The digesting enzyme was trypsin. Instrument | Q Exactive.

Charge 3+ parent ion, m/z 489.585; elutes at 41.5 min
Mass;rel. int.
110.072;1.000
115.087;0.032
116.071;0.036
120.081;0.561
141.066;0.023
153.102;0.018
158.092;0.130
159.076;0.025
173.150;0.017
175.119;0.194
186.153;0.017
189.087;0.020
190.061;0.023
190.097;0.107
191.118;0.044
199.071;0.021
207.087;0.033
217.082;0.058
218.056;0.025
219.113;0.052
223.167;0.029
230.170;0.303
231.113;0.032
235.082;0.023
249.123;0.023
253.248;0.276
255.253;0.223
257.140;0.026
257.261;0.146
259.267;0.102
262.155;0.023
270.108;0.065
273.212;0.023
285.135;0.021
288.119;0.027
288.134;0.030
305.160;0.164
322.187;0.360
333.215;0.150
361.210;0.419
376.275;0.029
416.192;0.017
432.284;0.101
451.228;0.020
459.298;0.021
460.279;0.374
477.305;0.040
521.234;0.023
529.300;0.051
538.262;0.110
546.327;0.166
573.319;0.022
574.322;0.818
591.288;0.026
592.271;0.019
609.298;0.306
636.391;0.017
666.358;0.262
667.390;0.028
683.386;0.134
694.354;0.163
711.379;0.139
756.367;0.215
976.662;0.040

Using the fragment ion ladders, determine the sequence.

From precursor m/z 489.585 and charge 3+, the neutral mass comes to 1465.733 Da.

y series (read from the C-terminus; start 19.018, water plus a proton):
y1 175.119: +156.101 = R
y2 322.187: +147.068 = F
y3 451.228: +129.041 = E
y4 538.262: +87.034 = S
y5 609.298: +71.036 = A
y6 756.367: +147.069 = F
The whole peptide (MH+) lies 710.37 above the last y ion, matching a stretch that the mass alone does not identify

b ladder as read from the N-terminus, with a proton (1.007) as the base:
b1 361.210: +360.203 = M with the terminal +229.16
b2 460.279: +99.069 = V
b3 574.322: +114.043 = N
b4 711.379: +137.057 = H

We match the spectrum to [+229.1629]-MVNHFASEFR, calculated mass 1465.734 Da.

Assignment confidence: near certain, 99%
Peaks accounted for: 175.119 is y1, 322.187 is y2, 451.228 is y3, 538.262 is y4, 609.298 is y5, 756.367 is y6, 361.210 is b1, 460.279 is b2, 574.322 is b3, 711.379 is b4, 158.092 is y1-NH3, 305.160 is y2-NH3, 521.234 is y4-NH3, 591.288 is y5-H2O, 592.271 is y5-NH3, 694.354 is b4-NH3, 333.215 is a1, 432.284 is a2, 546.327 is a3, 683.386 is a4, 141.066 is int. AS-H2O, 159.076 is int. AS, 189.087 is int. SE-CO, 191.118 is int. FA-CO, 199.071 is int. SE-H2O, 217.082 is int. SE, 219.113 is int. FA, 257.140 is int. HF-CO, 270.108 is int. ASE-H2O, 285.135 is int. HF, 288.119 is int. ASE, 110.072 is immonium H, 120.081 is immonium F, 230.170 is whole tag